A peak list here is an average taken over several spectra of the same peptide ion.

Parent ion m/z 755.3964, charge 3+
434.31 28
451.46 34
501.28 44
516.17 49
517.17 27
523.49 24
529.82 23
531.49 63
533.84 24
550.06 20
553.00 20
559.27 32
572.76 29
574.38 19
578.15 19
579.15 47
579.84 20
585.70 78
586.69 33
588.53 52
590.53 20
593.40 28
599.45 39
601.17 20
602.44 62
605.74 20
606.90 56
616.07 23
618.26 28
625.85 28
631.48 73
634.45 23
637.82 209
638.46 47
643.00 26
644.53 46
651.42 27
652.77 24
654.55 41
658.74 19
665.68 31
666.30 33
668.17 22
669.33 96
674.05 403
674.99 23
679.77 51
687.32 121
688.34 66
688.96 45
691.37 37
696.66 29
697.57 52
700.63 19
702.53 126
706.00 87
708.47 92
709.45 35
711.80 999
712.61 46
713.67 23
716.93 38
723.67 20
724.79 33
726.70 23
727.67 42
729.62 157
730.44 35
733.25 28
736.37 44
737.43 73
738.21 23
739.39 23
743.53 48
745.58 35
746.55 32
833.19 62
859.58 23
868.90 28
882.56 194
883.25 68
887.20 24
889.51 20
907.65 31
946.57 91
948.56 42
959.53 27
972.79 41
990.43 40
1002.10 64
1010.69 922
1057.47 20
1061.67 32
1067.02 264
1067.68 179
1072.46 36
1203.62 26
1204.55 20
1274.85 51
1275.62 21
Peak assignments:
m/z 501.28: y4
m/z 634.45: b3
m/z 637.82: b9 2+
m/z 691.37: b4
m/z 729.62: y6
m/z 730.44: y6 isotope
m/z 882.56: b13 2+
m/z 889.51: y7
m/z 946.57: b14 2+
m/z 948.56: b6
m/z 990.43: y8
m/z 1010.69: b15 2+
m/z 1061.67: b7
m/z 1067.02: b16 2+
m/z 1203.62: y10
m/z 1204.55: y10 isotope
First choice: [+304.2054]-DTLGQEINVTC[+57.0215]EVQQLL (0.99)
Modifications: an iTRAQ 8-plex tag on the N-terminus and carbamidomethylation on C11
Elemental formula: C89[13C]7H162N25[15N]O34S
Theoretical neutral mass: 2263.1673 Da
Protein match: ATP synthase subunit beta, chloroplastic (atpB, P19366)
Protein's organism: Arabidopsis thaliana
Order not fixed by the main ion series: D1-L3, Q5-E6, N8-V9, E12-V13

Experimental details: In terms of species, the sample is from Arabidopsis thaliana. The technique used to fragment the peptides was CID. Fragment tolerance: 0.5 m/z.